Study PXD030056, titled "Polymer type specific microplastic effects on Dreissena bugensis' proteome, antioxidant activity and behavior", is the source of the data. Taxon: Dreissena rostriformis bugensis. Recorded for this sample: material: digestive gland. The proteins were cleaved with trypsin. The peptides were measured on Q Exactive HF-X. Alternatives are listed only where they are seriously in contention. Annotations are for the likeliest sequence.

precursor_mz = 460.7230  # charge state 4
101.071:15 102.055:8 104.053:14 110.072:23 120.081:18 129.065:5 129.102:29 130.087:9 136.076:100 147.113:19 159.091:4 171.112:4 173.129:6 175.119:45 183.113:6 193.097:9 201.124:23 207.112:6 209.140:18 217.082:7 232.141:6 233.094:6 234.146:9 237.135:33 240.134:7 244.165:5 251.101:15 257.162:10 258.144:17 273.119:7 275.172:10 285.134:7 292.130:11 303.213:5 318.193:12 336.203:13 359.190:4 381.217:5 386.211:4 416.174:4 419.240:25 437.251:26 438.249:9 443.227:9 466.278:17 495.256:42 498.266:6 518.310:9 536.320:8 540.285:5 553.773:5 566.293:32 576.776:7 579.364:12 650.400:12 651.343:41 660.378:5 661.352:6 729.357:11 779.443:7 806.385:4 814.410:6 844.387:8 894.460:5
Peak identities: y1+ at 175.119 | y2+ at 303.213 | y3+ at 466.278 | y4+ at 579.364 | y5+ at 650.400 | y6+ at 779.443 | y7+ at 894.460 | y8++ at 498.266 | b3+ at 416.174 | y6-H2O++ at 381.217 | y9-NH3++ at 553.773 | imm Q at 101.071 | imm E at 102.055 | imm M at 104.053 | imm H at 110.072 | imm F at 120.081 | imm Y at 136.076
Matches:
1) MFHEATQTDEALYKR | 99%
Modified residues: none; Formula: C80H122N22O26S; Theoretical neutral mass: 1838.8621 Da; Mass error: +0.4 ppm; Matched intensity: 34%; Backbone bonds with an ion: 9 of 14; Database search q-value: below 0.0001; Source protein: C-1-tetrahydrofolate synthase, cytoplasmic (DPMN_089028, A0A9D4KVM2); Residues: 385-399; Residues whose order the peaks leave open: M1-H3, E4-Q7